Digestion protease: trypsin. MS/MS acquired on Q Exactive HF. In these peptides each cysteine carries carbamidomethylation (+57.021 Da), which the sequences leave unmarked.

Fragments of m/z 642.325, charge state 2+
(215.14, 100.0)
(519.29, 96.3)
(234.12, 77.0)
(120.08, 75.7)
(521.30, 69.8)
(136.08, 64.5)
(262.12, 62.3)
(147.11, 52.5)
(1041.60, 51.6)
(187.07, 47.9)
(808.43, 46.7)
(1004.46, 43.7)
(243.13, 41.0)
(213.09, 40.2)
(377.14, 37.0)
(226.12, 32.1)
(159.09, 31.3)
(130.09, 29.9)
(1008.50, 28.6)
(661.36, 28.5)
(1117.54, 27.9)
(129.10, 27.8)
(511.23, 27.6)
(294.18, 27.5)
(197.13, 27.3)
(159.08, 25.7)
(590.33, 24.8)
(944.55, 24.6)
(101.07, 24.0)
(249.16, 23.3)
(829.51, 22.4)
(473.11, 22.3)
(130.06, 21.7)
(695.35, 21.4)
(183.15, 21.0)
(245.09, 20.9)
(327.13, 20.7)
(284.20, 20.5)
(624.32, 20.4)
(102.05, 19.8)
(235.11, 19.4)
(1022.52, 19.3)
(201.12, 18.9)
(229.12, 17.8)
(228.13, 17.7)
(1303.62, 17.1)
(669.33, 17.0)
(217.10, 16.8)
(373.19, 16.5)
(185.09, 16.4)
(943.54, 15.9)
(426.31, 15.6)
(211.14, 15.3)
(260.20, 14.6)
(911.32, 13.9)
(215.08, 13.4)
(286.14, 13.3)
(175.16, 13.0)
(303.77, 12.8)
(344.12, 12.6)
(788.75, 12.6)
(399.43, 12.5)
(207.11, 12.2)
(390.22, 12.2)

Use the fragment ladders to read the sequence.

Precursor m/z = 642.325, charge = 2+, neutral mass = 1282.635 Da.

From the C-terminus, the y series, with water plus one proton (19.018) as its origin:
y1 147.11: +128.09 = K
y2 294.18: +147.07 = F
y4 519.29: +225.11 = tentatively P + Q, order unknown
y5 590.33: +71.04 = A
y6 661.36: +71.03 = A
y7 808.43: +147.07 = F
y9 1022.52: +214.09 = tentatively D + V, order unknown
Final y -> MH+: 261.12 = tentatively F + N, order unknown

Beginning at a proton (1.007), read the b ions from the N-terminus:
b2 262.12: +261.11 = tentatively F + N, order unknown
b3 377.14: +115.02 = D

Between the cleavages of b 377.14 and y 808.43, by the precursor mass: 99.08 = V

Partial sequence: {261.11}DVFAA{225.11}FK.

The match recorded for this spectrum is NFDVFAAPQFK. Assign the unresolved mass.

Gap 261.11 -> NF (261.111)
Gap 225.11 -> PQ (225.111)
The peptide's calculated mass is 1282.635 Da.

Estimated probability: 99%
Fragment matches:
101.07 Imm-Q
120.08 Imm-F
129.10 y1-H2O
130.09 y1-NH3
147.11 y1
234.12 a2
245.09 b2-NH3
262.12 b2
294.18 y2
373.19 PQF internal
377.14 b3
519.29 y4
590.33 y5
661.36 y6
808.43 y7
1022.52 y9